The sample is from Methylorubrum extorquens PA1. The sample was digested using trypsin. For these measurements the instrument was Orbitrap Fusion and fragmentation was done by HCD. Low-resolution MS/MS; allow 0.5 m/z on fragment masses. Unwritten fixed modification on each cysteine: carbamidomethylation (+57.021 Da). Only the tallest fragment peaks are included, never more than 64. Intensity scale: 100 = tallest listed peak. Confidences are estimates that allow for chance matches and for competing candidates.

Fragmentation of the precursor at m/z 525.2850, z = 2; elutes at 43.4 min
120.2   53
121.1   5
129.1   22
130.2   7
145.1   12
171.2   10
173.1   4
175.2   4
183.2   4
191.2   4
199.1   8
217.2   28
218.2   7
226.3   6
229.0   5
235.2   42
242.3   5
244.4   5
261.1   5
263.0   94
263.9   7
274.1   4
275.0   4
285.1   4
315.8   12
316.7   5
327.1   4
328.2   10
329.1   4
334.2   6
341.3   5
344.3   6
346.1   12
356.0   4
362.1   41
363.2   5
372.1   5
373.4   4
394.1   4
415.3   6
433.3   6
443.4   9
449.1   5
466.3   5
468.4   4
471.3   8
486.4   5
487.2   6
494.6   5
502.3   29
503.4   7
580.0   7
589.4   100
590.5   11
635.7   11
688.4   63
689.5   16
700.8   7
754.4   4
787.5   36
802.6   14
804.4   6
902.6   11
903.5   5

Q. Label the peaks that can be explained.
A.
y3: 346.1
y5: 502.3
y6: 589.4
y7: 688.4
y8: 787.5
y9: 902.6
b2: 263.0
b3: 362.1
y1-H2O: 129.1
y3-H2O: 328.2
b3-H2O: 344.3
b4-H2O: 443.4
a2: 235.2
a3: 334.2
a4: 433.3
b3 M+1: 363.2
y5 M+1: 503.4
y6 M+1: 590.5
y7 M+1: 689.5

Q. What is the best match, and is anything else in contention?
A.
#1 FDVVSGVQAK - 99%

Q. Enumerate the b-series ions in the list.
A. b2 and b3.

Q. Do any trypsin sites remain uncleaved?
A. No.

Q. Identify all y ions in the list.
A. y3, y5, y6, y7, y8 and y9.

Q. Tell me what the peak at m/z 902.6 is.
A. m/z 902.6 corresponds to y9, i.e. the last 9 residues (DVVSGVQAK), charge 1+.